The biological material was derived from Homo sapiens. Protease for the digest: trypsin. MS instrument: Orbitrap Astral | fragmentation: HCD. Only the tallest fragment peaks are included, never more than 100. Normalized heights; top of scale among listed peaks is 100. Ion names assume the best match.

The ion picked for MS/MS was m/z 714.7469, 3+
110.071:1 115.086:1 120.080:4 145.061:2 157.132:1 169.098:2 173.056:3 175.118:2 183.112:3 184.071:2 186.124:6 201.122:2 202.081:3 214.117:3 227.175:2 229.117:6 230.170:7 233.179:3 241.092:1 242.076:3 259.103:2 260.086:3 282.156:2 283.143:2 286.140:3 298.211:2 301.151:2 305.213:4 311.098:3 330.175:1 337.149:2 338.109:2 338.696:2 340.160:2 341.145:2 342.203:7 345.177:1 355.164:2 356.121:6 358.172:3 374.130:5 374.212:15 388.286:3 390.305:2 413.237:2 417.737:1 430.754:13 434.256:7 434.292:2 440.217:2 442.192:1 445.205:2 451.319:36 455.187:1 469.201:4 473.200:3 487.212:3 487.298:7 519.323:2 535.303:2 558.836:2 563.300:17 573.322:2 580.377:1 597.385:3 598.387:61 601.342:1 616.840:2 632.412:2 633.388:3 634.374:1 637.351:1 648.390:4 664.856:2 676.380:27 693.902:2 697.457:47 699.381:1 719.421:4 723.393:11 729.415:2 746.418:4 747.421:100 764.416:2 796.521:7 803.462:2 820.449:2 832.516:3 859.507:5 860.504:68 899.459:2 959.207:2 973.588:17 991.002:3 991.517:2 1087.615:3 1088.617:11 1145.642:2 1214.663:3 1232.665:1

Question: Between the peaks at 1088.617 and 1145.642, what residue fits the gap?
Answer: Measured gap 57.025 versus residue mass 57.021: a match to glycine (G).

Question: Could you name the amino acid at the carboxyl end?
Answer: Residue: lysine (K).

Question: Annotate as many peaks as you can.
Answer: 451.319 is y1 +K[+304.2071] | 598.387 is y2 +F | 697.457 is y3 +V | 796.521 is y4 +V | 434.256 is b1 +[+304.2071]-E | 563.300 is b2 +E | 676.380 is b3 +L | 747.421 is b4 +A | 860.504 is b5 +L | 973.588 is b6 +L | 1088.617 is b7 +D | 1145.642 is b8 +G | 1232.665 is b9 +S | 434.292 is y1-NH3 | 580.377 is y2-H2O | 729.415 is b4-H2O | 1214.663 is b9-H2O | 535.303 is a2 | 648.390 is a3 | 719.421 is a4 | 145.061 is GS internal | 173.056 is DG internal | 184.071 is SN-H2O internal | 186.124 is NV-CO internal | 201.122 is LD-CO internal | 202.081 is SN internal | 214.117 is NV internal | 227.175 is LL internal | 229.117 is LD internal | 241.092 is GSN-H2O internal | 242.076 is DGS-H2O internal | 259.103 is GSN internal | 260.086 is DGS internal | 286.140 is LDG internal | 298.211 is LAL internal | 301.151 is SNV internal | 342.203 is LLD internal | 358.172 is GSNV internal | 374.130 is DGSN internal | 413.237 is ALLD internal | 120.080 is imm. F | 305.213 is intact tag

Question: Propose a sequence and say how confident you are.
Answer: [+304.2071]-EELALLDGSNVVFK[+304.2071] (confidence 0.99)

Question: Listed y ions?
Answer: y1, y2, y3 and y4.

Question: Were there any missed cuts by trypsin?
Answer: Missed cleavages: none.

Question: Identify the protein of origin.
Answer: Prefoldin subunit 6 (PFDN6, O15212), residues 45 to 58.

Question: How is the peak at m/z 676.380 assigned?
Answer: m/z 676.380 is assigned as b3, that is, the first 3 residues (EEL), charge 1+.